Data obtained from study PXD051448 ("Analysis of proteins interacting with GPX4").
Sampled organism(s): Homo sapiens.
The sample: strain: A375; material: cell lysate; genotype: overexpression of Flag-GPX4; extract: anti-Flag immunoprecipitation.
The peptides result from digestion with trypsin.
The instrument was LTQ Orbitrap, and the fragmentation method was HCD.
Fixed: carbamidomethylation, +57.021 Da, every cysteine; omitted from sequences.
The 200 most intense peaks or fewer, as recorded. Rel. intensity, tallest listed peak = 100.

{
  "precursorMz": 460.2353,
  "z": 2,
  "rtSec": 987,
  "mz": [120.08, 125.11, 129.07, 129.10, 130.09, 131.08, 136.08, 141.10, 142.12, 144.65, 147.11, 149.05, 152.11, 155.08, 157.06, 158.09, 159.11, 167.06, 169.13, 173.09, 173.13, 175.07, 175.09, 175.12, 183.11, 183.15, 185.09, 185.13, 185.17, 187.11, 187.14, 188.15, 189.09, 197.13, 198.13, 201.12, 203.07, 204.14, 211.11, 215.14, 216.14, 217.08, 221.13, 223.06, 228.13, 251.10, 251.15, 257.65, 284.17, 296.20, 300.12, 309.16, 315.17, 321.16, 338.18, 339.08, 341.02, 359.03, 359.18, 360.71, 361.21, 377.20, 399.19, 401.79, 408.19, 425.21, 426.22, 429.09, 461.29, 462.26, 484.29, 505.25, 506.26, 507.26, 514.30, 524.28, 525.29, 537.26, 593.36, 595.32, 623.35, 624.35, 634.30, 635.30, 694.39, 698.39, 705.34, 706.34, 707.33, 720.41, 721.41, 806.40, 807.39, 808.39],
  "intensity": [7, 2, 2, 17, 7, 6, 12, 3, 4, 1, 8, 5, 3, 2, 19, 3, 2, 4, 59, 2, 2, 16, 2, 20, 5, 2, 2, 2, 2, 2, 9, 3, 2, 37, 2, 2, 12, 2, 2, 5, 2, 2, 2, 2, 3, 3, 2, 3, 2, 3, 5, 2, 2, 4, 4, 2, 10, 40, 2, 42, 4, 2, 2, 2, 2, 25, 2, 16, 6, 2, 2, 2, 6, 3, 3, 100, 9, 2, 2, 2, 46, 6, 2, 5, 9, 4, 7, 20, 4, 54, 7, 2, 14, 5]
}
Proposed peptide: LTAEQW[Oxidation]R
Probability correct: 40%
Not ruled out: none
Explained peaks: 175.12 = y1, 377.20 = y2, 505.25 = y3, 634.30 = y4, 705.34 = y5, 806.40 = y6, 215.14 = b2, 158.09 = y1-NH3, 359.18 = y2-H2O, 197.13 = b2-H2O, 187.14 = a2, 198.13 = b2-H2O+i